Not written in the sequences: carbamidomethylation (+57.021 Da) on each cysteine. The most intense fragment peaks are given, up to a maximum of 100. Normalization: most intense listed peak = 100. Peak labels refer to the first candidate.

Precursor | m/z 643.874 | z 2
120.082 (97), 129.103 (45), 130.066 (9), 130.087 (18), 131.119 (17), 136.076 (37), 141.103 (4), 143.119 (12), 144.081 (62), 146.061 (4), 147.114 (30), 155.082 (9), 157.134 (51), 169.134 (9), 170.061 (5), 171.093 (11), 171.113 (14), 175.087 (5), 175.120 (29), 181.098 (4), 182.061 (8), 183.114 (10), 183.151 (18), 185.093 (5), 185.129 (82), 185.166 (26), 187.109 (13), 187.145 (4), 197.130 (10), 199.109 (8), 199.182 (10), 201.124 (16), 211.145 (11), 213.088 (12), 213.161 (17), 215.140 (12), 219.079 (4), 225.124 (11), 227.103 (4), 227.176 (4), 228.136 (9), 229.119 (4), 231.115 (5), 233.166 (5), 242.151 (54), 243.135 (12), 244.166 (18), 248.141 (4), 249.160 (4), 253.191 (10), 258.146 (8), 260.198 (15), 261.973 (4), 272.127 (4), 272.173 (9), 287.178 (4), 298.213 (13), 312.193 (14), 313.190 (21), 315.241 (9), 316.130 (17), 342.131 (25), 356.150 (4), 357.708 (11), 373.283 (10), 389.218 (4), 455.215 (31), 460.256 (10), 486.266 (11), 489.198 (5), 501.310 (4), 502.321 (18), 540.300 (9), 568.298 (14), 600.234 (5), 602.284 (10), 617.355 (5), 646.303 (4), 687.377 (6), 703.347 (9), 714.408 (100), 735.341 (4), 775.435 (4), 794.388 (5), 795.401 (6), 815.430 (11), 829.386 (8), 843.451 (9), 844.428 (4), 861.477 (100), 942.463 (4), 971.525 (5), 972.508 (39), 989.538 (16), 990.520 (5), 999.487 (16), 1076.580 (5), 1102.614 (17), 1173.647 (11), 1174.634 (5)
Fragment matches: imm(F) (120.08), y(1)-H2O (129.10), y(1)-NH3 (130.09), y(1) (147.11), a(2) (157.13), internal-PD-CO (185.09), b(2) (185.13), internal-LL-CO (199.18), internal-PD (213.09), internal-EL-CO (215.14), internal-EL-H2O (225.12), internal-LL (227.18), internal-LQ (242.15), internal-EL (243.14), y(2) (260.20), b(3) (298.21), internal-ALQ (313.19), internal-PDE (342.13), y(6)^2 (357.71), y(3) (373.28), internal-LQF (389.22), internal-PDEL (455.22), internal-ALQF (460.26), y(8)-H2O^2 (486.27), internal-FPDE (489.20), y(4) (502.32), internal-PDELL (568.30), y(5) (617.36), y(6) (714.41), y(7) (861.48), y(8)-H2O (971.53), y(8)-NH3 (972.51), y(8) (989.54), y(9) (1102.61), y(10) (1173.65)
Candidate sequences: {"IALQFPDELLK": "confident"}
Modifications: none
Theoretical neutral mass: 1285.7282 Da
Intensity explained: 59%
Backbone bonds with an ion: 10 of 10
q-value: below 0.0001
Stretches of unproven order: none

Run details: Organism(s): Arabidopsis thaliana. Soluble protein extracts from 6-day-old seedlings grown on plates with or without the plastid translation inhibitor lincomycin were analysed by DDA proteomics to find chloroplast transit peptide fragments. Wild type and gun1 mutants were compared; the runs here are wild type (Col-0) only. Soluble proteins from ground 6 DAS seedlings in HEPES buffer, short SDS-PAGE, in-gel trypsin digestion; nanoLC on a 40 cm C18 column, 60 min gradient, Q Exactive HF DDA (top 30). Conditions of this sample: strain: Col-0; genotype: wild type; material: seedlings (cotyledons); treatment: none (no lincomycin); time: 6 days after sowing; extract: soluble protein fraction. Digestion protease: trypsin.